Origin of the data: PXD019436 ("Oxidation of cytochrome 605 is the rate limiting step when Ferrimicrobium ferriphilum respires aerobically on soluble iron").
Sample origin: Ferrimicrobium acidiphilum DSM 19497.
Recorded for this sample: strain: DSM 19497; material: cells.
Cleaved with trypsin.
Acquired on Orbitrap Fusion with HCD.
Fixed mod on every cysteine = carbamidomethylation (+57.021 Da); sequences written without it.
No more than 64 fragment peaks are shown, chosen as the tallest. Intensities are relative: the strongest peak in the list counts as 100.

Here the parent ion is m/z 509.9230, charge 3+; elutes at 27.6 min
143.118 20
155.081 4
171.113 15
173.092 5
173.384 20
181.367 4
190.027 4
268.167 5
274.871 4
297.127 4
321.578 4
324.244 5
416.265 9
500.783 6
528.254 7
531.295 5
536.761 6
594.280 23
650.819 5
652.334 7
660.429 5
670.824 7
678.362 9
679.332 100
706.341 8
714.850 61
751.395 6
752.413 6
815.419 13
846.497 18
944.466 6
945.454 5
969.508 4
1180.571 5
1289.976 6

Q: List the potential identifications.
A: VAGLDQEHFDGIAR
How sure: almost certain, 99%
Runners-up: none

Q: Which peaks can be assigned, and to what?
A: 143.118 a(2), 171.113 b(2), 416.265 y(4), 528.254 y(9)-17(2+), 531.295 y(5), 536.761 y(9)(2+), 594.280 y(10)(2+), 650.819 y(11)(2+), 670.824 y(12)-17(2+), 678.362 y(6), 679.332 y(12)(2+), 706.341 y(13)-17(2+), 714.850 y(13)(2+), 815.419 y(7), 944.466 y(8)

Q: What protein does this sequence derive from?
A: Dihydroxy-acid dehydratase (ilvD, A0A0D8FWM1), residues 399 to 412.

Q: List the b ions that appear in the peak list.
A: b2.